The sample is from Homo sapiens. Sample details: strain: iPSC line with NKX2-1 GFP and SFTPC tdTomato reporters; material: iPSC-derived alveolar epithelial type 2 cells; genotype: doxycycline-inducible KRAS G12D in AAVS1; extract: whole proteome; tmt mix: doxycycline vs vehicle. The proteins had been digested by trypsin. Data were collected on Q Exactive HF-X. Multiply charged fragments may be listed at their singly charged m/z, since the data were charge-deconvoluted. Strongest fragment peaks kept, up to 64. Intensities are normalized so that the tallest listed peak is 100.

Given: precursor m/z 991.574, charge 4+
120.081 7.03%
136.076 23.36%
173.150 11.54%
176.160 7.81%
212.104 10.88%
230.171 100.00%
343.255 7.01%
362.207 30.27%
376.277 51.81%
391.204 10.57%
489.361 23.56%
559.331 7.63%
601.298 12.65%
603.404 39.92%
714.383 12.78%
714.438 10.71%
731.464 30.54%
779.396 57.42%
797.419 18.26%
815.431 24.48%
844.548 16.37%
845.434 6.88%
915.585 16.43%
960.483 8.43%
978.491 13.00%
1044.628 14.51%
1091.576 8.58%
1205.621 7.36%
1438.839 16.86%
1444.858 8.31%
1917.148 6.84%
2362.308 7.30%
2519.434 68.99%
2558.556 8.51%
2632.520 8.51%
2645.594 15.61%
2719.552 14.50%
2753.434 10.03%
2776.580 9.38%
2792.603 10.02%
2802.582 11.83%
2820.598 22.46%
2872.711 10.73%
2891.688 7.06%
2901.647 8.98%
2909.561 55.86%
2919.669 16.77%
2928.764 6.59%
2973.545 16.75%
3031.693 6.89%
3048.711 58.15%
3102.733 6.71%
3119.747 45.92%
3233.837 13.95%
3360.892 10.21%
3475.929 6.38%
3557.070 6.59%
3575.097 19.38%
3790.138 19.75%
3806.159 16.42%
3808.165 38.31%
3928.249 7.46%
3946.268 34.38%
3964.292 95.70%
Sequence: [+229.1629]-C[+57.0215]PNLTYLNLSGNK[+229.1629]IK[+229.1629]DLSTVEALQNLK[+229.1629] - 0.99
PTMs: a TMT 6/10/11-plex tag on the N-terminus, carbamidomethylation on C1, a TMT 6/10/11-plex tag on K13, a TMT 6/10/11-plex tag on K15 and a TMT 6/10/11-plex tag on K27
Elemental formula: C165[13C]16H304N40[15N]4O51S
Share of listed intensity explained: 63%
Cleavages seen: 20 of 26
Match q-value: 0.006
Source protein: Acidic leucine-rich nuclear phosphoprotein 32 family member E (ANP32E, Q9BTT0)
Position in protein: 87-113
Species: Homo sapiens
Measured neutral mass: 3962.267 Da
Assigned peaks:
ion	m/z
immonium Y	136.08
PN internal	212.10
intact tag	230.17
a(1)	362.21
y(1)	376.28
y(2)	489.36
b(3)	601.30
y(3)	603.40
b(4)	714.38
y(4)-NH3	714.44
y(4)	731.46
b(5)-H2O	797.42
b(5)	815.43
y(5)	844.55
y(6)	915.59
b(6)-H2O	960.48
b(6)	978.49
y(7)	1044.63
b(7)	1091.58
b(8)	1205.62
y(11)	1444.86
y(13)	1917.15
b(16)	2519.43
y(17)	2558.56
b(17)	2632.52
y(18)	2645.59
b(18)	2719.55
a(19)	2792.60
b(19)-H2O	2802.58
b(19)	2820.60
y(20)	2872.71
a(20)	2891.69
b(20)-H2O	2901.65
b(20)	2919.67
b(21)-NH3	3031.69
b(21)	3048.71
b(22)-NH3	3102.73
b(22)	3119.75
b(24)	3360.89
y(26)-NH3	3557.07